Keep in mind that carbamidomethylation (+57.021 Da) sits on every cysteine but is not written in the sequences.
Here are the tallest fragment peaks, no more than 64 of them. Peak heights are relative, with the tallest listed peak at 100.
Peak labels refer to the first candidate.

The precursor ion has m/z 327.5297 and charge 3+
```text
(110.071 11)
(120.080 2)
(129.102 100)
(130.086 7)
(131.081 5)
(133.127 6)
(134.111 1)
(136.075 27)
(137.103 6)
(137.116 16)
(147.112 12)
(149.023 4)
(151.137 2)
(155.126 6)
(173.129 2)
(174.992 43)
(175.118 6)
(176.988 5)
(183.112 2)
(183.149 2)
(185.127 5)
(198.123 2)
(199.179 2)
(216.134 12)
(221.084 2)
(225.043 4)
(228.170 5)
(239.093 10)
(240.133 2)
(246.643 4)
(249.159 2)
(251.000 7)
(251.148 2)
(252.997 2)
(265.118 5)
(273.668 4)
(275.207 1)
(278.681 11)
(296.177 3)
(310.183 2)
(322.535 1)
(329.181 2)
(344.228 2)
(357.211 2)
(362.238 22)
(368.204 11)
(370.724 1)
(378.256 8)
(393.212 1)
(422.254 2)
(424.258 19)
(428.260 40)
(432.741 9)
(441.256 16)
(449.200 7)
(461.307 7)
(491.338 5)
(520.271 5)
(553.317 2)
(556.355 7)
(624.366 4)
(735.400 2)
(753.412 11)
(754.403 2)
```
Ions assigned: y1 +K (147.112), y2 +K (275.207), y3 +S (362.238), y4 +V (461.307), y5 +Y (624.366), y6 +E (753.412), y7^2 +K (441.256), b2 +VK (228.170), b3 +E (357.211), b4 +Y (520.271), y1-H2O (129.102), y1-NH3 (130.086), y3-H2O (344.228), y6-H2O (735.400), y6-H2O^2 (368.204), y7-NH3^2 (432.741), Imm-Y (136.075)
Proposed sequence: VKEYVSKK (99%)
Elemental formula: C45H77N11O13
Theoretical neutral mass: 979.5702 Da
Intensity explained: 45%
Cleavages seen: 7 of 7
Source protein: PHD finger protein 20 (PHF20, Q9BVI0)
Residues: 905-912
Residues whose order the peaks leave open: none

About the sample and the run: Species: Homo sapiens. The digesting enzyme was trypsin. How were the ions fragmented? By HCD.